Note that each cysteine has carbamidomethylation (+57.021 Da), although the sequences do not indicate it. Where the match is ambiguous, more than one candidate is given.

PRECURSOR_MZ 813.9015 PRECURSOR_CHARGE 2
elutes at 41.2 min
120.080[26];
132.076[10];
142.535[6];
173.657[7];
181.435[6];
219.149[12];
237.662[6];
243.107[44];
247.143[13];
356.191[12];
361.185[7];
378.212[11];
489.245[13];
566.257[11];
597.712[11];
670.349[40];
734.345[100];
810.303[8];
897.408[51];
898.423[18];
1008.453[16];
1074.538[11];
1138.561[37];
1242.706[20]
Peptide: FVNQLQYPATGM[Oxidation]NK
Confidence: good
Close rivals: nothing close
Modifications: oxidation on M12
Chemical formula: C72H111N19O22S
Matched intensity: 67%
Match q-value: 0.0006
Stretches of unproven order: F1-V2, L5-Q6, P8-A9, T10-K14
Interpreted peaks:
imm. F: 120.080
a2: 219.149
int(NQ): 243.107
b2: 247.143
int(NQL): 356.191
b3: 361.185
b4: 489.245
y5: 566.257
y7-CH4SO: 670.349
y7: 734.345
y8: 897.408

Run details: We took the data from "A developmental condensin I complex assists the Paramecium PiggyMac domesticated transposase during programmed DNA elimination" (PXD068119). Biological source: Paramecium tetraurelia. Digestion: trypsin. Acquisition instrument: timsTOF Pro 2.